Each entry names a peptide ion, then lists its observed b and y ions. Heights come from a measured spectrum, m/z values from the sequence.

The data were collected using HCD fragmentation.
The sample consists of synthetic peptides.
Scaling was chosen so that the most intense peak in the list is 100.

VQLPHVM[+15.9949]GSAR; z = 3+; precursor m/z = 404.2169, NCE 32
175.119:18.02 [y1]
228.134:31.67 [b2]
246.156:1.45 [y2]
288.169:0.66 [b5^2]
333.188:2.58 [y3]
341.218:6.38 [b3]
387.190:86.33 [y7^2]
390.210:23.00 [y4]
435.716:100.00 [y8^2]
483.247:0.96 [b9^2]
492.258:10.55 [y9^2]
537.245:33.15 [y5]
636.313:44.24 [y6]
773.372:17.33 [y7]
870.425:22.96 [y8]

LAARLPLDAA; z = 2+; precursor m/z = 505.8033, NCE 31
161.092:25.12 [y2]
185.128:20.52 [b2]
263.179:1.95 [b5^2]
276.119:3.17 [y3]
311.705:9.41 [b6^2]
368.247:2.22 [b7^2]
412.267:12.05 [b4]
425.761:17.40 [b8^2]
461.279:3.00 [b9^2]
486.256:4.79 [y5]
525.351:15.72 [b5]
599.340:1.92 [y6]
622.404:4.17 [b6]
735.488:25.24 [b7]
755.441:2.72 [y7]
826.478:26.12 [y8]
850.515:100.00 [b8]
897.515:16.48 [y9]
921.552:9.81 [b9]

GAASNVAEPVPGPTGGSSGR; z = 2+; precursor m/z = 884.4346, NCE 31
129.066:1.61 [b2]
175.119:1.57 [y1]
200.103:4.08 [b3]
232.140:1.24 [y2]
287.135:2.46 [b4]
319.172:1.73 [y3]
401.178:3.55 [b5]
406.204:1.00 [y4]
436.715:6.40 [y10^2]
463.226:1.43 [y5]
486.249:0.54 [y11^2]
500.246:11.60 [b6]
520.247:3.26 [y6]
571.283:5.06 [b7]
621.295:0.61 [y7]
700.326:8.81 [b8]
718.348:4.11 [y8]
775.369:3.80 [y9]
797.379:1.25 [b9]
872.422:86.23 [y10]
896.447:4.87 [b10]
971.490:3.34 [y11]
1050.521:1.38 [b12]
1068.543:100.00 [y12]
1197.586:19.53 [y13]
1268.623:40.33 [y14]
1367.691:5.23 [y15]
1481.734:1.60 [y16]

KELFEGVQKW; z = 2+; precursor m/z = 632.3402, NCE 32
205.097:40.10 [y1]
258.145:27.34 [b2]
333.192:94.57 [y2]
371.229:35.70 [b3]
447.229:11.00 [y7^2]
461.251:24.46 [y3]
518.297:32.37 [b4]
530.295:4.48 [b9^2]
560.319:7.01 [y4]
617.341:33.33 [y5]
647.340:38.32 [b5]
704.361:37.72 [b6]
746.383:26.92 [y6]
803.430:100.00 [b7]
893.452:44.21 [y7]
931.488:83.31 [b8]
1006.536:62.82 [y8]
1059.583:21.13 [b9]
1135.578:28.33 [y9]

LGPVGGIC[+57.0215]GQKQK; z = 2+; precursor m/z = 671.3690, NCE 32
147.113:9.84 [y1]
171.113:5.47 [b2]
268.166:18.02 [b3]
275.171:9.22 [y2]
367.234:8.07 [b4]
403.266:5.67 [y3]
424.255:7.86 [b5]
481.277:4.61 [b6]
488.256:14.70 [y9^2]
537.790:4.32 [y10^2]
586.316:100.00 [y11^2]
588.346:8.04 [y5]
614.827:67.14 [y12^2]
748.377:25.05 [y6]
861.461:10.17 [y7]
918.483:24.23 [y8]
975.504:96.83 [y9]
1067.567:9.03 [b11]
1074.572:20.29 [y10]
1171.625:5.87 [y11]
1228.647:4.38 [y12]

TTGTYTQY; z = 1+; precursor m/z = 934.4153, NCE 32
182.081:16.42 [y1]
203.103:100.00 [b2]
260.124:61.77 [b3]
310.140:71.53 [y2]
361.172:90.92 [b4]
411.187:54.83 [y3]
524.235:35.11 [b5]
574.251:8.00 [y4]
625.283:15.33 [b6]
753.341:8.38 [b7]

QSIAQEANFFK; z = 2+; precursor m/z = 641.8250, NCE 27
147.113:16.97 [y1]
216.098:29.44 [b2]
294.181:22.85 [y2]
329.182:19.82 [b3]
400.219:11.58 [b4]
441.250:14.79 [y3]
442.219:8.61 [y7^2]
477.738:8.77 [y8^2]
528.278:1.68 [b5]
534.280:3.83 [y9^2]
555.293:19.36 [y4]
626.330:44.75 [y5]
657.320:1.14 [b6]
755.372:77.59 [y6]
842.400:1.34 [b8]
883.431:57.86 [y7]
954.468:100.00 [y8]
1067.552:37.67 [y9]
1136.537:2.85 [b10]
1154.584:15.08 [y10]

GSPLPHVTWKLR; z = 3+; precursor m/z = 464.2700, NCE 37
145.061:23.86 [b2]
175.119:24.26 [y1]
208.653:0.48 [y3^2]
242.114:2.05 [b3]
288.203:10.52 [y2]
301.692:1.83 [y4^2]
352.216:2.72 [y5^2]
401.750:3.49 [y6^2]
416.298:15.69 [y3]
470.280:86.77 [y7^2]
518.806:67.58 [y8^2]
575.348:3.41 [y9^2]
602.377:26.78 [y4]
623.875:1.05 [y10^2]
703.425:100.00 [y5]
802.493:94.78 [y6]
939.552:21.29 [y7]
1036.605:21.57 [y8]
1149.689:0.40 [y9]

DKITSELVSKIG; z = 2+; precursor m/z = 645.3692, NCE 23
189.123:17.07 [y2]
244.129:29.27 [b2]
317.218:9.07 [y3]
357.213:24.37 [b3]
404.250:20.36 [y4]
458.261:10.00 [b4]
503.319:7.79 [y5]
545.293:3.35 [b5]
551.311:26.81 [b10^2]
587.856:16.78 [y11^2]
607.853:100.00 [b11^2]
616.403:7.89 [y6]
674.336:7.40 [b6]
745.445:5.62 [y7]
787.420:7.79 [b7]
832.477:9.14 [y8]
886.488:18.80 [b8]
933.525:26.15 [y9]
973.520:9.92 [b9]
1046.609:16.85 [y10]
1101.615:13.75 [b10]

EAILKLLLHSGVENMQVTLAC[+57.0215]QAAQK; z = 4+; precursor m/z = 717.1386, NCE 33
147.113:27.69 [y1]
201.087:14.32 [b2]
275.171:7.83 [y2]
314.171:16.09 [b3]
346.208:21.14 [y3]
353.171:7.38 [y6^2]
417.246:16.38 [y4]
427.255:7.08 [b4]
545.304:9.88 [y5]
702.417:26.83 [b13^2]
705.335:48.66 [y6]
759.438:100.00 [b14^2]
776.372:79.49 [y7]
781.518:6.50 [b7]
824.958:40.65 [b15^2]
888.987:33.69 [b16^2]
889.456:68.02 [y8]
990.504:52.10 [y9]
1089.572:19.37 [y10]